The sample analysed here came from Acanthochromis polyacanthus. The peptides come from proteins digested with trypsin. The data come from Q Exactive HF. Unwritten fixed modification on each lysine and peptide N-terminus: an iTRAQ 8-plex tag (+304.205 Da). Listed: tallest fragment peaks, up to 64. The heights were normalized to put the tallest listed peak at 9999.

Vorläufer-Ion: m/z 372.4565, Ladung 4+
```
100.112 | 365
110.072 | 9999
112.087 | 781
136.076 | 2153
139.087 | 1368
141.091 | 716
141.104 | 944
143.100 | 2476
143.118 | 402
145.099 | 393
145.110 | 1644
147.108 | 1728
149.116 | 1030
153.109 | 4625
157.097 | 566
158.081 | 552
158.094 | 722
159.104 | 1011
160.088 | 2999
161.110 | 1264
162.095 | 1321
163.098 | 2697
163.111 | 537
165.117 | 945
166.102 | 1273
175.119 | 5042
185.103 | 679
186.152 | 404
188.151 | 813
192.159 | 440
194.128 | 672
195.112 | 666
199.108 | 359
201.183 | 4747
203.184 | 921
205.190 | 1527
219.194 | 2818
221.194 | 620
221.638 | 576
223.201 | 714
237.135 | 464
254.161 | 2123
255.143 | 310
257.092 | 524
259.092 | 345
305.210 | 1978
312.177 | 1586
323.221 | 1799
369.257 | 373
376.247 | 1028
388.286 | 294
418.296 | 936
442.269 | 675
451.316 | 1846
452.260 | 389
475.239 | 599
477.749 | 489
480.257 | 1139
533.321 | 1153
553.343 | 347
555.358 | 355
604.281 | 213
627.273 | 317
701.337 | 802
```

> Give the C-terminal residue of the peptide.
R (arginine).

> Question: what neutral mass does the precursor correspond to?
The value is 1485.797 Da, the product of (m/z − 1.00728) and 4.

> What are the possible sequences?
LDPRPEYHR
Match confidence: very strong, 99%

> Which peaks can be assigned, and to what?
175.119 -> y1, 312.177 -> y2, 475.239 -> y3, 604.281 -> y4, 701.337 -> y5, 477.749 -> y7^2, 418.296 -> b1, 533.321 -> b2, 442.269 -> b5^2, 158.094 -> y1-NH3, 480.257 -> int. PRPE, 110.072 -> imm. H, 112.087 -> imm. R-NH3, 136.076 -> imm. Y, 305.210 -> intact tag

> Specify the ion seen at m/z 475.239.
m/z 475.239 is identified as y3, representing the last 3 residues (YHR), charge 1+.

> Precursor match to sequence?
Error -1.8 ppm vs. calculated m/z 372.4572.